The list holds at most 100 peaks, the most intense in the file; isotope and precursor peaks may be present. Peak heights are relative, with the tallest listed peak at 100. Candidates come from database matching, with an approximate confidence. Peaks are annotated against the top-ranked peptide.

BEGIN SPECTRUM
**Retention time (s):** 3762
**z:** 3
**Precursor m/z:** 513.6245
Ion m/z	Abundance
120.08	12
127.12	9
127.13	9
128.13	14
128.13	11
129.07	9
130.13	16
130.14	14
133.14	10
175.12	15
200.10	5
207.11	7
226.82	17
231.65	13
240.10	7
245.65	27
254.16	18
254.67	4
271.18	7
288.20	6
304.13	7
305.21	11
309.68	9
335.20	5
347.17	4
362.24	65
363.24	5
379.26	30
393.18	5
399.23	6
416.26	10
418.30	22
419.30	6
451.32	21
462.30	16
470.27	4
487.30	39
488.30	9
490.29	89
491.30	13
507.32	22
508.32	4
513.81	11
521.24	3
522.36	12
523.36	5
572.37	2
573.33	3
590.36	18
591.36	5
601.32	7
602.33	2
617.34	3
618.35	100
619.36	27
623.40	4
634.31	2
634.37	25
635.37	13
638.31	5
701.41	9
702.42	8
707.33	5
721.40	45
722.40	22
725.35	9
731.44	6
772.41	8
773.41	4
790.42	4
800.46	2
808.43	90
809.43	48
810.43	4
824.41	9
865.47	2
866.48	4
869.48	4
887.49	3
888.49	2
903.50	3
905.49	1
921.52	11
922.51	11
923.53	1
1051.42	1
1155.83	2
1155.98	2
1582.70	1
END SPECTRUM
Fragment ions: y(1) +R 175.12, y(2) +L 288.20, y(3) +Q 416.26, y(4) +A 487.30, y(5) +F 634.37, y(6) +S 721.40, y(7) +S 808.43, y(8) +L 921.52, b(1) +[+304.2071]-G 362.24, b(2) +Q 490.29, b(3) +Q 618.35, b(4) +L 731.44, y(2)-NH3 271.18, y(3)-NH3 399.23, y(4)-NH3 470.27, y(5)-NH3 617.34, y(7)-H2O 790.42, y(8)-H2O 903.50, b(3)-NH3 601.32, b(5)-H2O 800.46, b(6)-H2O 887.49, a(2) 462.30, a(3) 590.36, int(AQ) 200.10, int(FAQ) 347.17, int(SSFA) 393.18, immonium F 120.08, cleaved tag 305.21, reporter 127.12, reporter 127.13, reporter 128.13, reporter 128.13, reporter 130.13, reporter 130.14, reporter 133.14, b(1) M+1 363.24, y(4) M+1 488.30, b(2) M+1 491.30, a(3) M+1 591.36, b(3)-NH3 M+1 602.33, b(3) M+1 619.36, y(5) M+1 635.37, y(6) M+1 722.40, y(7) M+1 809.43, y(7) M+2 810.43, b(6)-H2O M+1 888.49, y(8) M+1 922.51
Proposed peptides:
- [+304.2071]-GQQLSSFAQLR 0.99
Chemical formula: C61[13C]7H112N18[15N]2O20; Precursor mass error: -1.3 ppm; Explained intensity: 71%; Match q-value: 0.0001; Residues the ladder does not order: none

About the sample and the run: Peptides were produced with trypsin as the protease. Recorded on Orbitrap Fusion Lumos.